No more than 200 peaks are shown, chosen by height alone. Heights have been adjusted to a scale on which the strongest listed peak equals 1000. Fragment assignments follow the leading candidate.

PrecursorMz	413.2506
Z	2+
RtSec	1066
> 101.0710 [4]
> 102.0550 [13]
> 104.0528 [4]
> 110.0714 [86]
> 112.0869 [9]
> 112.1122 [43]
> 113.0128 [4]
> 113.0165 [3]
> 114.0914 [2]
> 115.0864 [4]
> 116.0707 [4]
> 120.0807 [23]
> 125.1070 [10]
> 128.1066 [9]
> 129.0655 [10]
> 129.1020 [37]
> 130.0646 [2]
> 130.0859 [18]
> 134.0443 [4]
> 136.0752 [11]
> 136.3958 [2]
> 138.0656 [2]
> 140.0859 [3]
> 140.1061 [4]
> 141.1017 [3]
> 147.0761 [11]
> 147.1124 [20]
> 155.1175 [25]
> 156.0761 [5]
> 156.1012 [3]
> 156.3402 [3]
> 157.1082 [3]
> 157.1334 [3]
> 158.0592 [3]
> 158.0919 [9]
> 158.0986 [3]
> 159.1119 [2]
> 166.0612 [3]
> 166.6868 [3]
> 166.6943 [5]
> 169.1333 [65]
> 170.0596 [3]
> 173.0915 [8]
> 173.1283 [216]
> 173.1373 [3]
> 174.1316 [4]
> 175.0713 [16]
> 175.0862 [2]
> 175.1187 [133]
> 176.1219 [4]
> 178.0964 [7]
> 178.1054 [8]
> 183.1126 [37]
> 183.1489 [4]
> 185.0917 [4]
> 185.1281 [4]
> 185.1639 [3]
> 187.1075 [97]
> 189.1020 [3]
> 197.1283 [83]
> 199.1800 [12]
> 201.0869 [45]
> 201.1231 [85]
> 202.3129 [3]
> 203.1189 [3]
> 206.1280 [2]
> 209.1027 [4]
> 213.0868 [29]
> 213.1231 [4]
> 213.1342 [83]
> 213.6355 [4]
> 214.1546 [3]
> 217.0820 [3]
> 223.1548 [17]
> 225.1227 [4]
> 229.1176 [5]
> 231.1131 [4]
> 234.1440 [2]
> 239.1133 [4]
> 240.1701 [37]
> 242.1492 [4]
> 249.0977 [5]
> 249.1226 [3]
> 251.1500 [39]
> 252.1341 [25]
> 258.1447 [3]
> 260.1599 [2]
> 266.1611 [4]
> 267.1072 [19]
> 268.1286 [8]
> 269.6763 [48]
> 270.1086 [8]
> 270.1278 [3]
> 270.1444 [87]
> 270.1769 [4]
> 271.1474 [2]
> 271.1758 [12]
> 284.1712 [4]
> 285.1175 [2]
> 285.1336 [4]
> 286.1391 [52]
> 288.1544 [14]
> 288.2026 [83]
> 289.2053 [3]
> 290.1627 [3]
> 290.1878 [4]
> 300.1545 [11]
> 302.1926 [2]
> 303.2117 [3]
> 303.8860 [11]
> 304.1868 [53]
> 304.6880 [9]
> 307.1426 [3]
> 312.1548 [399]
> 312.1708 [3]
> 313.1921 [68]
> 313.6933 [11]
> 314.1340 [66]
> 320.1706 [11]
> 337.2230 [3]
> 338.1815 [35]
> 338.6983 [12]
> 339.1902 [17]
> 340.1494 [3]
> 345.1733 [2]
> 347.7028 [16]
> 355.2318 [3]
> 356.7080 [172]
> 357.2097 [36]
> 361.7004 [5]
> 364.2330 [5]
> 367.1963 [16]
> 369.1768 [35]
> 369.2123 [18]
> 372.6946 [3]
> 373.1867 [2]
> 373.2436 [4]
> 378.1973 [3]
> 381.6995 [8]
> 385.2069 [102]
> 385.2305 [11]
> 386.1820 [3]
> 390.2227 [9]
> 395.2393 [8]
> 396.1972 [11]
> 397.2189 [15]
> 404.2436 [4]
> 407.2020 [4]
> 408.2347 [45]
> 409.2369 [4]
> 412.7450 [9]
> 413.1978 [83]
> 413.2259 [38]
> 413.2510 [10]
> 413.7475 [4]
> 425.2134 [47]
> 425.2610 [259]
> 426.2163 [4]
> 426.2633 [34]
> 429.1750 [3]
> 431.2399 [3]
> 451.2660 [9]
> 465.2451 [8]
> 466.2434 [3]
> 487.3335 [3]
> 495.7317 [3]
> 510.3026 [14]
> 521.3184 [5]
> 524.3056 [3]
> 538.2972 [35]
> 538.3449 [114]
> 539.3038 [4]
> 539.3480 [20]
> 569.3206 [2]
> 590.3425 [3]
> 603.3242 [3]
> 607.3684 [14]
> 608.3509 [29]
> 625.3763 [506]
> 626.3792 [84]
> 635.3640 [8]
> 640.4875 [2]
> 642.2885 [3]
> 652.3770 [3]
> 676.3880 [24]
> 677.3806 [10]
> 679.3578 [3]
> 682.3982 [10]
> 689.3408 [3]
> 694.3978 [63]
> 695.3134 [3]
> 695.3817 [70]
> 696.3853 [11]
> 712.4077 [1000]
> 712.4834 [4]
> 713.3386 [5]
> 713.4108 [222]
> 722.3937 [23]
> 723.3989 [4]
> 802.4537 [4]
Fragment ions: 175.1187 (y1 +R), 288.2026 (y2 +I), 425.2610 (y3 +H), 538.3449 (y4 +I), 269.6763 (y4^2), 625.3763 (y5 +S), 313.1921 (y5^2), 712.4077 (y6 +S), 356.7080 (y6^2), 201.1231 (b2 +IS), 288.1544 (b3 +S), 538.2972 (b5 +IH), 157.1082 (y1-H2O), 158.0919 (y1-NH3), 271.1758 (y2-NH3), 408.2347 (y3-NH3), 521.3184 (y4-NH3), 607.3684 (y5-H2O), 608.3509 (y5-NH3), 304.1868 (y5-H2O^2), 694.3978 (y6-H2O), 695.3817 (y6-NH3), 347.7028 (y6-H2O^2), 183.1126 (b2-H2O), 270.1444 (b3-H2O), 173.1283 (a2), 260.1599 (a3), 510.3026 (a5), 404.2436 (precursor-H2O^2), 413.2510 (precursor^2), 147.0761 (SS-CO internal), 175.0713 (SS internal), 223.1548 (IH-CO internal), 251.1500 (IH internal), 320.1706 (SIH-H2O internal), 338.1815 (SIH internal), 364.2330 (IHI internal), 425.2134 (SSIH internal), 451.2660 (SIHI internal), 110.0714 (Imm-H), 112.0869 (Imm-R-NH3), 174.1316 (a2+i), 176.1219 (y1+i), 271.1474 (b3-H2O+i), 289.2053 (y2+i), 304.6880 (y5-H2O^2+i), 313.6933 (y5^2+i), 357.2097 (y6^2+i), 409.2369 (y3-NH3+i), 426.2163 (SSIH internal+i), 426.2633 (y3+i), 539.3038 (b5+i), 539.3480 (y4+i), 626.3792 (y5+i), 696.3853 (y6-NH3+i), 713.4108 (y6+i)
Top hit: ISSIHIR
Estimated confidence: 99%
Mods: none | Precursor error: -0.2 ppm | Bond coverage: 6 of 6 | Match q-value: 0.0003 | Precursor neutral mass: 824.487 Da

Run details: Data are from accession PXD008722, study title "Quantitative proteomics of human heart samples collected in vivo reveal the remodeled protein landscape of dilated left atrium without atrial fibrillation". Organism: Homo sapiens. Proteins were cut into peptides with trypsin. MS/MS on Q Exactive, fragmentation by HCD.